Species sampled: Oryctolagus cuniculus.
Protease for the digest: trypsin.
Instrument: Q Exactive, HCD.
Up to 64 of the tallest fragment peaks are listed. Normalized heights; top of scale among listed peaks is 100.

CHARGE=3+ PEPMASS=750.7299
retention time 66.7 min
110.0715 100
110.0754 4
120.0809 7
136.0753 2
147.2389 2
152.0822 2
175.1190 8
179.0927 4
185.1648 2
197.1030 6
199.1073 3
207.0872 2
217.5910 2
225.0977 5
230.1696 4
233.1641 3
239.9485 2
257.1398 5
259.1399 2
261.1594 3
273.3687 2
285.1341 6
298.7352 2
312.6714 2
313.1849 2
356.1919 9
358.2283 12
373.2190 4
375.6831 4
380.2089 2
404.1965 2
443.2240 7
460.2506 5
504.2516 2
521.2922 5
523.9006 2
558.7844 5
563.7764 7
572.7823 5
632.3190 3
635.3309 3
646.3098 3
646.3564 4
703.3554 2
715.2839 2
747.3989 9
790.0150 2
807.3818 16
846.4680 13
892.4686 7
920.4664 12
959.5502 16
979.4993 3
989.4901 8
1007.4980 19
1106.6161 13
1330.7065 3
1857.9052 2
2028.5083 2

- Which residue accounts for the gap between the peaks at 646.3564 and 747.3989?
  Here the gap is 101.0425, a match for threonine (T) with its residue mass of 101.0477.

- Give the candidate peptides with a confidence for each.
  (tmt)-QYNDGLSHFIVTSVSPTR
Probability: 99%

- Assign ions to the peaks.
  imm H 110.0715, imm F 120.0809, imm Y 136.0753, y1 175.1190, internal-SH-28 197.1030, internal-PT 199.1073, internal-SH-18 207.0872, internal-SH 225.0977, tag ion 230.1696, internal-FI-28 233.1641, internal-HF-28 257.1398, y2-17 259.1399, internal-FI 261.1594, internal-HF 285.1341, y3-17 356.1919, b1 358.2283, y3 373.2190, y4-17 443.2240, y4 460.2506, b2 521.2922, b8-18(2+) 563.7764, b8(2+) 572.7823, b3 635.3309, b9(2+) 646.3098, y6 646.3564, y7 747.3989, b5 807.3818, y8 846.4680, a6 892.4686, b6 920.4664, y9 959.5502, b16-17(2+) 979.4993, b7-18 989.4901, b7 1007.4980, y10 1106.6161, y12 1330.7065

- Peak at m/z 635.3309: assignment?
  The ion b3 accounts for m/z 635.3309: the first 3 residues (QYN), charge 1+.

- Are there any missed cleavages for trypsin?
  Missed sites: 0.

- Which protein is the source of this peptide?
  Laminin subunit alpha-4 (LAMA4, G1SXN3), residues 1215 to 1232.

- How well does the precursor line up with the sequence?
  By calculation the m/z is 750.7287, which means an error of +1.6 ppm.